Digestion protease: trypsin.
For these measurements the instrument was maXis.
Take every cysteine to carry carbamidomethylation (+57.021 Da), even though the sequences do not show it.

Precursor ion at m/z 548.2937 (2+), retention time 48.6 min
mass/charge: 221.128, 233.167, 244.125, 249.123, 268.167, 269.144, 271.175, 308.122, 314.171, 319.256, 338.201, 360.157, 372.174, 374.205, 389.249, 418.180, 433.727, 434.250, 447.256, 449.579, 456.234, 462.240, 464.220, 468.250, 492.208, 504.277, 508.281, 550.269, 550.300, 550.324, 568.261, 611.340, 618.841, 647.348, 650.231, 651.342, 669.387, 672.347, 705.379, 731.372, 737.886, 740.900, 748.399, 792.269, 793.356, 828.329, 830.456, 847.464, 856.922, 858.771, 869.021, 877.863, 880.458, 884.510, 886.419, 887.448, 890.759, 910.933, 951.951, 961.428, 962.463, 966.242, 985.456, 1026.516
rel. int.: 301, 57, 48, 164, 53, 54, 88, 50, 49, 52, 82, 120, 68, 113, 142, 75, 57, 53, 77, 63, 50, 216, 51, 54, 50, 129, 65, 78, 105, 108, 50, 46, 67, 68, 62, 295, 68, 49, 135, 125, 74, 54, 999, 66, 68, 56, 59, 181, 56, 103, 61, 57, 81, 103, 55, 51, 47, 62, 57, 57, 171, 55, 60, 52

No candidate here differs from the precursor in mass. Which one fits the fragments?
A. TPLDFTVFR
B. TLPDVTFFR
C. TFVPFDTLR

The answer is C. Counting the matched b and y ions gives 0 for A, 0 for B and 6 for C.

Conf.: 0.99
Ion assignments: 389.249 (y3), 504.277 (y4), 651.342 (y5), 748.399 (y6), 847.464 (y7), 249.123 (b2), 271.175 (y2-NH3), 731.372 (y6-NH3), 221.128 (a2), 360.157 (internal PFD)